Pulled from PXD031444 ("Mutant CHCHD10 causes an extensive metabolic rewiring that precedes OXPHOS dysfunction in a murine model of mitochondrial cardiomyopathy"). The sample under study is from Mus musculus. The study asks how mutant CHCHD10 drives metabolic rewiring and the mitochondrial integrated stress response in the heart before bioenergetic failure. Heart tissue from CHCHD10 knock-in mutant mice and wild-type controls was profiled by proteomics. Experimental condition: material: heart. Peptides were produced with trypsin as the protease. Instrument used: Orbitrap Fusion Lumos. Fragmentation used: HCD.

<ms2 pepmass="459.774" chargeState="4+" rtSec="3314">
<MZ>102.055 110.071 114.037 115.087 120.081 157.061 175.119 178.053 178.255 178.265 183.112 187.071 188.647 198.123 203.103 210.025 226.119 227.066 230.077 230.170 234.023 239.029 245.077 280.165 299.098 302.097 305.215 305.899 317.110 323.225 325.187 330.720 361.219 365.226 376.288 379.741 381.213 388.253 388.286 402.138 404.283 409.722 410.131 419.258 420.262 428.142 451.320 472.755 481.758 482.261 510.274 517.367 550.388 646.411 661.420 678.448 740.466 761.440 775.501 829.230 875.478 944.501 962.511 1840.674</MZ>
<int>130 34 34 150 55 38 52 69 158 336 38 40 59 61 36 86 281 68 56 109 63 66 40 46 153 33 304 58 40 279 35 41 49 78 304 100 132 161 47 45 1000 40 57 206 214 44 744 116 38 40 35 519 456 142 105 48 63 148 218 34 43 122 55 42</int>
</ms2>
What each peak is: 102.055: Imm-E, 198.123: int. PQ-28, 226.119: int. PQ, 227.066: int. ED-18, 230.077: int. DN, 245.077: int. ED, 299.098: int. DNS-18, 305.215: tag ion, 317.110: int. DNS, 325.187: int. VPQ, 376.288: a1, 379.741: y4-17^2, 388.253: y4^2, 404.283: b1, 451.320: y1, 517.367: b2, 550.388: y2, 646.411: b3, 661.420: y3-17, 678.448: y3, 761.440: b4, 775.501: y4, 875.478: b5, 944.501: b6-18, 962.511: b6
Proposed peptide: [+304.2071]-VLEDNSVPQVK[+304.2071] (0.99)
Modified residues: a TMTpro tag on the N-terminus and a TMTpro tag on K11
Elemental formula: C69[13C]14H140N16[15N]4O25
Intensity explained: 63%
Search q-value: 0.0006
Source protein: Pyruvate dehydrogenase E1 component subunit beta, mitochondrial (Pdhb, Q9D051)
Residues: 337-347
Stretches of unproven order: none